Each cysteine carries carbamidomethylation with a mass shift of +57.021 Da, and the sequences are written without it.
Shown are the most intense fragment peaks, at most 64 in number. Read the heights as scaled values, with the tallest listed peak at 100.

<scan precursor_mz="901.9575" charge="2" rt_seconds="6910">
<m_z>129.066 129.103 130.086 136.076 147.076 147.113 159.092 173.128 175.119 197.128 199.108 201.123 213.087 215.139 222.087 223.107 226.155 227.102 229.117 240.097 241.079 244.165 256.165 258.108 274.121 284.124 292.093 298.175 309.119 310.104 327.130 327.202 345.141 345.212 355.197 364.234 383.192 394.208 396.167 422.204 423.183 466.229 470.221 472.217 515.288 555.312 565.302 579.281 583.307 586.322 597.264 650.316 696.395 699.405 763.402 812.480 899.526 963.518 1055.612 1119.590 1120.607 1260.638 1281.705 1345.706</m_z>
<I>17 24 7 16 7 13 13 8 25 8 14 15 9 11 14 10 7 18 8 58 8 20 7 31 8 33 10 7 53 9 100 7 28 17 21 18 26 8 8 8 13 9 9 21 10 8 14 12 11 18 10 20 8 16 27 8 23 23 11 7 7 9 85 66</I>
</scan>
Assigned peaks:
y1 +K: 147.113
y2 +P: 244.165
y5 +STM[+15.9949]: 579.281
y6 +A: 650.316
y7 +I: 763.402
y9 +SI: 963.518
y13: 1345.706
b2 +EQ: 258.108
b3 +S: 345.141
y1-18: 129.103
y1-17: 130.086
y2-18: 226.155
y3-64: 327.202
y6-64: 586.322
y7-64: 699.405
y11-64: 1055.612
y13-64: 1281.705
b2-18: 240.097
b2-17: 241.079
b3-18: 327.130
int(PEG): 284.124
int(SLP): 298.175
int(PEGV): 383.192
int(PEGVS): 470.221
int(PEGVSI): 583.307
Top candidate: EQSLPEGVSIIASTM[+15.9949]PK
P(correct): 0.95
Also possible: nothing close
PTMs: oxidation on M15
Elemental formula: C77H131N19O28S
Mass error: -7.1 ppm
Explained intensity: 57%
Backbone bonds with an ion: 9 of 16
Protein's organism: Schistosoma mansoni
Order taken from the database: E1-Q2, P5-V8, S9-I10, S13-M15

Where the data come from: The origin of the sample is Schistosoma mansoni. Sample conditions: material: male posterior third (back end); time: adult, 45 days after mouse infection; sex: male. Peptides were produced with trypsin as the protease.